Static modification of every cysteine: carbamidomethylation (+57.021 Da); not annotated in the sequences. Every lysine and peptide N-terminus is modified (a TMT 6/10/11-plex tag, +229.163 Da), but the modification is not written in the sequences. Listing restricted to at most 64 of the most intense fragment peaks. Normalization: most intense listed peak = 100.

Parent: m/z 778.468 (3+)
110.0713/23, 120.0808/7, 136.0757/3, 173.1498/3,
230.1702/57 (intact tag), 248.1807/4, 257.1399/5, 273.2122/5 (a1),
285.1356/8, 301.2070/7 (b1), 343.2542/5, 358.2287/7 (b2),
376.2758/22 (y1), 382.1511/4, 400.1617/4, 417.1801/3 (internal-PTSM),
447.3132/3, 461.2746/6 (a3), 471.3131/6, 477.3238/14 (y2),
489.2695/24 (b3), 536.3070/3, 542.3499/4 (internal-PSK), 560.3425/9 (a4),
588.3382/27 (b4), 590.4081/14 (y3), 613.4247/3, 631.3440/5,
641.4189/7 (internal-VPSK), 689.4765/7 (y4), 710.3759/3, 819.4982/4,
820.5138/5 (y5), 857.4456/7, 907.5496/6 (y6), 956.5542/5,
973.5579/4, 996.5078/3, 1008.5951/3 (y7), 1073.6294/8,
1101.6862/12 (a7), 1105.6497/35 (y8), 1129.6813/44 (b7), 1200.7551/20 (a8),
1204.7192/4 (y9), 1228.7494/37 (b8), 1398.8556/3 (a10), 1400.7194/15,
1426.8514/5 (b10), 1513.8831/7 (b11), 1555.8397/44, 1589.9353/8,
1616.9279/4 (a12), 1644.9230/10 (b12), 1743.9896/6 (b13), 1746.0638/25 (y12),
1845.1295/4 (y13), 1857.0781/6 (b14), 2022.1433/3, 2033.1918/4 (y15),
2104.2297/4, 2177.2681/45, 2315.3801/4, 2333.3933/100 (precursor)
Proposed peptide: AGMVPSKVPTSMVLTK (99%)
Mods: only the fixed ones
Share of listed intensity explained: 70%
Cleavages seen: 13 of 15
Taxon: Homo sapiens
Observed mass: 2332.382 Da
Order not fixed by the main ion series: P5-K7

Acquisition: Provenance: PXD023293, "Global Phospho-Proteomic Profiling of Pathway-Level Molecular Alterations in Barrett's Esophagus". Source organism: Homo sapiens. Experimental condition: material: esophageal biopsy; multiplexed: Barrett's esophagus, paired adjacent normal and non-Barrett's control biopsies. Enzyme used for proteolysis: trypsin. The data come from Q Exactive HF-X. The peak lists were processed by MaxQuant, which moves fragments of known charge to their 1+ m/z.